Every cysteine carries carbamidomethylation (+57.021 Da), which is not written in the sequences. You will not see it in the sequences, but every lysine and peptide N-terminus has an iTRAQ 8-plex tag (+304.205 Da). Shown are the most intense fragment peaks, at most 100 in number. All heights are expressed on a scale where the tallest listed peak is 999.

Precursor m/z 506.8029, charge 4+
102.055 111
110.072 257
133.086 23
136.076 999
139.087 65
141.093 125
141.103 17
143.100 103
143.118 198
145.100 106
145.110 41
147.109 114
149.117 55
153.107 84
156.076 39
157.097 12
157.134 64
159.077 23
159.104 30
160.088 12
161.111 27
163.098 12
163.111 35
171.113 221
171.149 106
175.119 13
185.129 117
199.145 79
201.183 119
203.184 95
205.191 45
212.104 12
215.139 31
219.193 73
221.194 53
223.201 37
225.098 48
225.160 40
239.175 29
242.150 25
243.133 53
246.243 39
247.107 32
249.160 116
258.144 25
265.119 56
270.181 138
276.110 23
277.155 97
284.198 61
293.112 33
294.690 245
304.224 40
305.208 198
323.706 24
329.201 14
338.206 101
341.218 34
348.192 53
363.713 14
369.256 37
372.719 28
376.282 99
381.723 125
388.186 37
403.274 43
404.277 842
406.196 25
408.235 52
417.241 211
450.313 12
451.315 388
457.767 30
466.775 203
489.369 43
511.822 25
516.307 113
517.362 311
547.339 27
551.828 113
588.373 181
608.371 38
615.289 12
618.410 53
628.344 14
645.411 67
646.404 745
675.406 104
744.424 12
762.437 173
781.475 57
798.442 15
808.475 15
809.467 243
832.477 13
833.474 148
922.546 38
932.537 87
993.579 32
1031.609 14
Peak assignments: 110.072: Imm-H | 136.076: Imm-Y | 143.118: internal AV-CO | 157.134: internal LA-CO | 159.077: internal AS | 171.113: internal AV | 171.149: internal VV-CO | 185.129: internal LA | 199.145: internal VV | 215.139: internal IQ(+0.98)-CO | 225.098: internal SH | 243.133: internal IQ(+0.98) | 249.160: internal YL-CO | 258.144: internal VAS | 265.119: internal Q(+0.98)Y-CO | 270.181: internal AVV | 277.155: internal YL | 293.112: internal Q(+0.98)Y | 294.690: y2^2 | 329.201: y3-H2O^2 | 338.206: y3^2 | 341.218: internal AVVA | 348.192: internal YLA | 372.719: y4-H2O^2 | 376.282: a1 | 381.723: y4^2 | 404.277: b1 | 406.196: internal IQ(+0.98)Y | 408.235: y5-H2O^2 | 417.241: y5^2 | 451.315: y1 | 457.767: y6-H2O^2 | 466.775: y6^2 | 489.369: a2 | 516.307: y7^2 | 517.362: b2 | 551.828: y8^2 | 588.373: y2 | 608.371: y9^2 | 618.410: a3 | 646.404: b3 | 675.406: y3 | 744.424: y4-H2O | 762.437: y4 | 781.475: a4 | 809.467: b4 | 833.474: y5 | 922.546: b5 | 932.537: y6 | 993.579: b6 | 1031.609: y7
Assignment: VIQ(+0.98)YLAVVASSHK
Chance of being right: 0.99
Mods: deamidation on Q3 | Calculated mass: 2023.1927 Da | Cleavages seen: 12 of 12 | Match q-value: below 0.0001 | From protein: Myosin-11 (MYH11, P35749) | Species: Homo sapiens | Measured neutral mass: 2023.182 Da

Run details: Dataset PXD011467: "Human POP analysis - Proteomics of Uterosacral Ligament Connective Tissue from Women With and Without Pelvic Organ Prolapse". The specimen is from Homo sapiens. Conditions of this sample: material: uterosacral ligament connective tissue. Proteins were proteolysed with trypsin. Instrument for these spectra: Q Exactive.